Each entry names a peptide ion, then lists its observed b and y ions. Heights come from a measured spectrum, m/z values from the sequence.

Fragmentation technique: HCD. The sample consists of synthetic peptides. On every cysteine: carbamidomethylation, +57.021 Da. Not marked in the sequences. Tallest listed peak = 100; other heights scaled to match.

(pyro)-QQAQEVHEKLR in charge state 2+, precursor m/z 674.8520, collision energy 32
	175.119: 33% [y1]
	240.098: 53% [b2]
	288.203: 19% [y2]
	311.135: 41% [b3]
	341.703: 11% [y5^2+]
	391.238: 8% [y6^2+]
	416.298: 34% [y3]
	439.194: 31% [b4]
	455.759: 8% [y7^2+]
	519.788: 11% [y8^2+]
	545.341: 43% [y4]
	555.307: 25% [y9^2+]
	568.236: 37% [b5]
	682.399: 100% [y5]
	781.468: 45% [y6]
	804.363: 11% [b7]
	910.510: 35% [y7]
	933.406: 8% [b8]
	1038.569: 9% [y8]
	1061.501: 5% [b9]
	1109.606: 6% [y9]
	1174.585: 3% [b10]

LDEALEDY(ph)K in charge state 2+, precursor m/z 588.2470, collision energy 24
	229.118: 99% [b2]
	358.161: 43% [b3]
	374.152: 7% [y5^2+]
	390.142: 30% [y2]
	429.198: 60% [b4]
	474.192: 17% [y7^2+]
	505.169: 37% [y3]
	531.705: 6% [y8^2+]
	542.282: 20% [b5]
	634.212: 85% [y4]
	671.325: 5% [b6]
	747.296: 100% [y5]
	786.352: 8% [b7]
	818.333: 74% [y6]
	947.376: 72% [y7]
	1062.403: 56% [y8]

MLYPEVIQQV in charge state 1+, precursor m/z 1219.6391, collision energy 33
	118.086: 5% [y1]
	245.132: 100% [b2]
	246.145: 34% [y2]
	374.203: 30% [y3]
	408.195: 59% [b3]
	505.248: 10% [b4]
	586.356: 6% [y5]
	634.291: 38% [b5]
	733.359: 54% [b6]
	812.451: 34% [y7]
	846.443: 12% [b7]
	974.502: 5% [b8]
	975.515: 9% [y8]

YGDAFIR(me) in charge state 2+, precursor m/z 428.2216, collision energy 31
	189.135: 39% [y1]
	221.092: 14% [b2]
	302.219: 18% [y2]
	336.119: 15% [b3]
	449.287: 22% [y3]
	520.324: 52% [y4]
	635.351: 45% [y5]
	692.373: 100% [y6]

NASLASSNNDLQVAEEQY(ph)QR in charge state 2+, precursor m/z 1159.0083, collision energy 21
	175.119: 8% [y1]
	303.178: 7% [y2]
	457.241: 20% [b5]
	544.273: 8% [b6]
	546.207: 27% [y3]
	674.266: 20% [y4]
	803.308: 31% [y5]
	930.892: 17% [y15^2+]
	932.351: 47% [y6]
	966.410: 19% [y16^2+]
	1003.388: 100% [y7]
	1022.952: 9% [y17^2+]
	1066.468: 45% [y18^2+]
	1087.501: 11% [b11]
	1102.456: 62% [y8]
	1215.560: 30% [b12]
	1230.515: 20% [y9]
	1314.628: 35% [b13]
	1343.599: 10% [y10]
	1385.666: 18% [b14]

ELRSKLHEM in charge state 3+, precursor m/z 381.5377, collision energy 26
	150.058: 37% [y1]
	279.101: 3% [y2]
	372.689: 2% [y6^2+]
	399.235: 2% [b3]
	416.160: 8% [y3]
	432.756: 64% [b7^2+]
	450.740: 15% [y7^2+]
	486.267: 1% [b4]
	497.277: 100% [b8^2+]
	507.282: 24% [y8^2+]
	529.244: 12% [y4]
	614.362: 2% [b5]
	727.446: 2% [b6]

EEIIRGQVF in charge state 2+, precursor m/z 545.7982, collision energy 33
	166.086: 100% [y1]
	259.092: 30% [b2]
	265.155: 21% [y2]
	372.177: 7% [b3]
	606.336: 32% [y5]
	641.362: 5% [b5]
	698.383: 8% [b6]
	719.420: 58% [y6]
	826.442: 40% [b7]
	832.504: 58% [y7]
	925.510: 16% [b8]
	961.547: 4% [y8]